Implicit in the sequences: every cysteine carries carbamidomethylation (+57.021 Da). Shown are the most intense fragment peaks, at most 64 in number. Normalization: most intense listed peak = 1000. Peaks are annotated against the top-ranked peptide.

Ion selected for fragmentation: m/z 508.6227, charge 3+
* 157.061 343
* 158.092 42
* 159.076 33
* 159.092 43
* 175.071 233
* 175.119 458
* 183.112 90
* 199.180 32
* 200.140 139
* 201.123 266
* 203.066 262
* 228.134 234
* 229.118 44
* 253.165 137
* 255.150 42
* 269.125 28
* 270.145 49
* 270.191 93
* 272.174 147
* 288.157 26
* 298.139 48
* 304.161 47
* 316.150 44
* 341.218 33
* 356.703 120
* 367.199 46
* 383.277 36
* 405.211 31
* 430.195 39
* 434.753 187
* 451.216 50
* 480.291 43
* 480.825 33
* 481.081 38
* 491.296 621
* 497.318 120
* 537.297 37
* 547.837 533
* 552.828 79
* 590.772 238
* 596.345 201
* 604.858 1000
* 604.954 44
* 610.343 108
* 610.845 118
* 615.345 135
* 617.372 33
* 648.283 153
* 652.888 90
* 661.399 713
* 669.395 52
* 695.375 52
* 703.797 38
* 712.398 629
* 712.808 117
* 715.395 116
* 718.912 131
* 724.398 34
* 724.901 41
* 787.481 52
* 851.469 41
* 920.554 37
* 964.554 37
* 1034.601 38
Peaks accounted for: 175.119 (y1 +R), 304.161 (y2 +E), 405.211 (y3 +T), 615.345 (y5 +PL), 712.398 (y6 +P), 356.703 (y6^2+), 434.753 (y7^2+ +R), 491.296 (y8^2+ +L), 547.837 (y9^2+ +L), 604.858 (y10^2+ +N), 661.399 (y11^2+ +L), 718.912 (y12^2+ +D), 203.066 (b2 +SD), 316.150 (b3 +L), 430.195 (b4 +N), 158.092 (y1-17), 695.375 (y6-17), 851.469 (y7-17), 964.554 (y8-17), 596.345 (y10-17^2+), 652.888 (y11-17^2+), 298.139 (b3-18), 175.071 (a2), 288.157 (a3), 200.140 (LN-28 internal), 201.123 (DL-28 internal), 228.134 (LN internal), 229.118 (DL internal), 270.191 (LR internal), 341.218 (LNL internal), 383.277 (LLR internal), 497.318 (NLLR internal)
Peptide call: SDLNLLRPPLTER - confident
Chemical formula: C66H114N20O21; Mass error: -0.3 ppm; Intensity explained: 73%; Bond coverage: 11 of 12; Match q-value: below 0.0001; Protein's organism: Pseudomonas aeruginosa; Precursor neutral mass: 1522.846 Da

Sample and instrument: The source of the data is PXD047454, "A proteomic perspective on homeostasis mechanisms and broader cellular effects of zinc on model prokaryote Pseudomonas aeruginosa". This sample is of Pseudomonas aeruginosa PAO1 origin. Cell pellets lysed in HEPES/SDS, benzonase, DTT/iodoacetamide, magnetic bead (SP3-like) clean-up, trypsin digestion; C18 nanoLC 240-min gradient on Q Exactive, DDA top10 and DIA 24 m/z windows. Conditions of this sample: material: cells; medium: M9 minimal medium; time: 16 h (mid-log phase). The protease here was trypsin. Tandem mass spectra were obtained on Q Exactive.